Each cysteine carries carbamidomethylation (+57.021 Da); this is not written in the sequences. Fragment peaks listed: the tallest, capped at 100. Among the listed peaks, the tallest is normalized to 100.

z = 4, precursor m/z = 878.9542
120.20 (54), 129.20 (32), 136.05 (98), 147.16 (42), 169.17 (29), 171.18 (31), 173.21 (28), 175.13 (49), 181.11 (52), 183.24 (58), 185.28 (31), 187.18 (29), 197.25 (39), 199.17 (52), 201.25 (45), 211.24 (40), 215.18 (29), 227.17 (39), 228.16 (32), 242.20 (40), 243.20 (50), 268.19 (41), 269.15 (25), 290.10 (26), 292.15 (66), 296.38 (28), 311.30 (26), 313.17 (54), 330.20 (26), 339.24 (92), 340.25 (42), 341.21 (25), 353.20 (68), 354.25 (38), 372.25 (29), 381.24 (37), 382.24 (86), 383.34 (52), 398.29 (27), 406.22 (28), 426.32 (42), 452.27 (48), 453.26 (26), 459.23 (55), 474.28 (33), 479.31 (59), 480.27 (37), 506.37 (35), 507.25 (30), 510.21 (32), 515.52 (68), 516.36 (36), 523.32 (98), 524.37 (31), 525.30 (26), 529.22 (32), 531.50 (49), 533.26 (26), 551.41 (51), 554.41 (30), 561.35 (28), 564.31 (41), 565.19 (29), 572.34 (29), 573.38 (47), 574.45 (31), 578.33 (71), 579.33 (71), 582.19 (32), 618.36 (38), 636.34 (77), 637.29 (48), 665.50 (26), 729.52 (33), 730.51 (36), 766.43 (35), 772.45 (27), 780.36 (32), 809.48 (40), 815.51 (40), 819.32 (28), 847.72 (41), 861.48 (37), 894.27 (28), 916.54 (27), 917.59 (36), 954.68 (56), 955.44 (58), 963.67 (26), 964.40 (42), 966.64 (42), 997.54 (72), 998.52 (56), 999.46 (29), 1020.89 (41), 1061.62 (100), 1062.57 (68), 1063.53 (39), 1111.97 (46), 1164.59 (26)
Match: YQNTTAEVQSHAHGLMGTILSLVPTNIIASM[Oxidation]AK
Certainty: probable, 90%
Modified residues: oxidation on M31 | Calculated monoisotopic mass: 3511.7803 Da | Precursor mass error: +2.1 ppm | Explained intensity: 18% | Bond coverage: 9 of 32 | Residues whose order the peaks leave open: Y1-Q2, T4-L15, M16-I19, L20-V23, P24-I27, S30-A32
Peaks accounted for:
imm(Y) 136.05
y1 147.16
b2 292.15
b3 406.22
y4 452.27
y5 523.32
y5 13C 524.37
y6 636.34
b15^2 819.32
y9 or b18^2 964.40
b19^2 1020.89
y10 1061.62
y10 13C 1062.57

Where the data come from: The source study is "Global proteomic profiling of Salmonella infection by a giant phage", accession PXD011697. The biological source of the sample is Salmonella phage SPN3US. Conditions of this sample: material: cells; medium: M9CA medium with glucose. Digestion: trypsin. Which instrument? Orbitrap Fusion Lumos. Low-resolution MS/MS; allow 0.5 m/z on fragment masses.